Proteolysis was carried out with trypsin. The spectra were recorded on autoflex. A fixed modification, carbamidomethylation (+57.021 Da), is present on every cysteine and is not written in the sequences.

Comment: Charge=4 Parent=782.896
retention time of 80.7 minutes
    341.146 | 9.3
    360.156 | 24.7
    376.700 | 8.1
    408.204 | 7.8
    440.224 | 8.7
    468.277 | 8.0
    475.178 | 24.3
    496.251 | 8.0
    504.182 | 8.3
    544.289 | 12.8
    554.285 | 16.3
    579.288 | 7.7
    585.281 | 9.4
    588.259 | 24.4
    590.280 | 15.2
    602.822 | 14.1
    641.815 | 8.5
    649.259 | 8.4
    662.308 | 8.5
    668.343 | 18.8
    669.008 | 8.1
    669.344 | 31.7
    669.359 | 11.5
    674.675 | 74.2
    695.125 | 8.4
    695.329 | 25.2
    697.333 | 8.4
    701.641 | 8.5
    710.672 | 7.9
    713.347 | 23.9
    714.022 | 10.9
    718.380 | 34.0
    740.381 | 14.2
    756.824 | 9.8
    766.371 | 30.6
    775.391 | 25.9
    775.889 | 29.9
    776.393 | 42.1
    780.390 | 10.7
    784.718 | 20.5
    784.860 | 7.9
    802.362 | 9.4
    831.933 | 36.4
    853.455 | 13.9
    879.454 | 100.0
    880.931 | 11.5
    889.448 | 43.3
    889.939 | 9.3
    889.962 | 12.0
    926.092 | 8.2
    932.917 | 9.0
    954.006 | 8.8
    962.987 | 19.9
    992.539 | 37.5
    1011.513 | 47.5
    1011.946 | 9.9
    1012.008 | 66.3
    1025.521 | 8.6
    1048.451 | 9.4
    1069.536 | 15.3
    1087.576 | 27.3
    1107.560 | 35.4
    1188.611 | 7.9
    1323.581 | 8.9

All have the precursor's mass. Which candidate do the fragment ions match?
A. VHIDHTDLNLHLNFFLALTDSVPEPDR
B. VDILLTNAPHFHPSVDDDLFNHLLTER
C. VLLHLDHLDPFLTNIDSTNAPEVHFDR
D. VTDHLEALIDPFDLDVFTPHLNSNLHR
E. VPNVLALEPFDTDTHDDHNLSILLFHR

D. Tally of matched b and y ions: 0 for A, 0 for B, 2 for C, 20 for D and 1 for E.

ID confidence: almost certain
Peak identities: {"360.156": "DPF internal", "440.224": "b8(2+)", "475.178": "DPFD internal", "544.289": "y9(2+)", "554.285": "b10(2+)", "588.259": "PFDLD internal", "602.822": "b11(2+)", "668.343": "y11(2+)", "674.675": "y17(3+)", "695.329": "b6", "740.381": "y6", "766.371": "b7", "775.391": "y13(2+)", "775.889": "y13(2+) M+1", "776.393": "y13(2+) M+2", "831.933": "y14(2+)", "853.455": "y7", "879.454": "b8", "880.931": "y15-NH3(2+)", "889.448": "y15(2+)", "962.987": "y16(2+)", "992.539": "b9", "1011.513": "y17(2+)", "1012.008": "y17(2+) M+1", "1087.576": "y9", "1107.560": "b10", "1188.611": "y10"}